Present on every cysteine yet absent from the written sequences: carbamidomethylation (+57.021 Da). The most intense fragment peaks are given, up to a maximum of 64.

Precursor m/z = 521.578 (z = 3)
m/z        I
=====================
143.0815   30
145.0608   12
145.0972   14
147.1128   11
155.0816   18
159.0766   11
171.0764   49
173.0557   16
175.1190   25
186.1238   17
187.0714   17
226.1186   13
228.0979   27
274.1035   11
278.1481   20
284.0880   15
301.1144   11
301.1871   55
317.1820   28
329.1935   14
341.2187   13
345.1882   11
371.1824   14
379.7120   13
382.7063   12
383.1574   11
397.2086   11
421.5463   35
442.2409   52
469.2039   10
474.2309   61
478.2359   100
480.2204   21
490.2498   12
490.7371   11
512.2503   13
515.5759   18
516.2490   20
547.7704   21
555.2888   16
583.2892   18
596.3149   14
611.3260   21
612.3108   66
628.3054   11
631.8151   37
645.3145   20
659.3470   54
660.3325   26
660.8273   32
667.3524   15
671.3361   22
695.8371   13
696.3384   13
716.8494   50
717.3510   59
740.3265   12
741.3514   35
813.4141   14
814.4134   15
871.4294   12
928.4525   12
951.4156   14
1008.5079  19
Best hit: DGTSGHP[Oxidation]GP[Oxidation]IGP[Oxidation]P[Oxidation]GPR
Match probability: 65%
Also possible: DGTSGHP[Oxidation]GP[Oxidation]IGP[Oxidation]PGP[Oxidation]R (confidence 5%)
Measured neutral mass: 1561.712 Da
Peak labels under the best match:
175.1190: y1+
329.1935: y3+
442.2409: y4+
555.2888: y5+
278.1481: y5++
612.3108: y6+
1008.5079: y10+
645.3145: y13++
695.8371: y14++
173.0557: b2+
274.1035: b3+
951.4156: b10+
145.0608: a2+
515.5759: prec-H2O+++
397.2086: int. P[Oxidation]GP[Oxidation]I
696.3384: y14++ iso1

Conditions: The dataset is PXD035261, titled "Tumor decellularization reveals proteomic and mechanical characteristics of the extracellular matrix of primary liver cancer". Organism of origin: Homo sapiens. The digestion used trypsin. Fragment spectra were generated by HCD and measured on Orbitrap Fusion Lumos.